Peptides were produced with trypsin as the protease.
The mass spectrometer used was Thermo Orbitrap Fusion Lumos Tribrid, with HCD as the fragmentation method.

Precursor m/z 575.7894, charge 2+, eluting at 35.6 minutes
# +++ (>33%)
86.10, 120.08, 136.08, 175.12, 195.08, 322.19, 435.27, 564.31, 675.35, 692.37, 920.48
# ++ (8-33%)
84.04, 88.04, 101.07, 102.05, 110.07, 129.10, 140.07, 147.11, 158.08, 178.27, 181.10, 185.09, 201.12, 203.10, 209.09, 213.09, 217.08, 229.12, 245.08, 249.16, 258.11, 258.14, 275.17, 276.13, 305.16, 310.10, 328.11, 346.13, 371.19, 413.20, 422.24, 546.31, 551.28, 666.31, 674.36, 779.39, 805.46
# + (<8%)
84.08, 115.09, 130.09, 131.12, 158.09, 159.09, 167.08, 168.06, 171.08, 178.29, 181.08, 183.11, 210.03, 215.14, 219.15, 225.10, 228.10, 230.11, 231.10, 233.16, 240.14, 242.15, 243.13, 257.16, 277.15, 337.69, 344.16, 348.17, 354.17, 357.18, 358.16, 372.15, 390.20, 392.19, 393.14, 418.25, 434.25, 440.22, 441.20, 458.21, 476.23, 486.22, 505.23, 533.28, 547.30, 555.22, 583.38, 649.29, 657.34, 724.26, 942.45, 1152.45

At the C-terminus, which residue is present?
It is arginine (R).

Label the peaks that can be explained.
692.37 (y5), 564.31 (y4), 86.10 (immonium L/I), 120.08 (immonium F), 675.35 (y5-NH3), 175.12 (y1), 435.27 (y3), 920.48 (y7), 322.19 (y2), 805.46 (y6), 201.12 (DL-CO internal), 328.11 (b3-H2O), 84.04 (immonium E-H2O), 305.16 (y2-NH3), 203.10 (a2), 102.05 (a1), 213.09 (b2-H2O), 217.08 (TD internal), 229.12 (DL internal), 346.13 (b3), 371.19 (LQE internal), 674.36 (y5-H2O), 258.11 (QE internal), 101.07 (immonium Q), 546.31 (y4-H2O), 88.04 (immonium D), 418.25 (y3-NH3), 441.20 (b4-H2O), 337.69 (y5-H2O^2), 242.15 (LQ internal), 231.10 (b2), 158.09 (y1-NH3), 357.18 (DLQ internal), 243.13 (EL internal), 390.20 (ELF internal), 486.22 (DLQE internal), 215.14 (EL-CO internal), 230.11 (QE-CO internal)

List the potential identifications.
1. ETDLQELFR (prob. 0.99)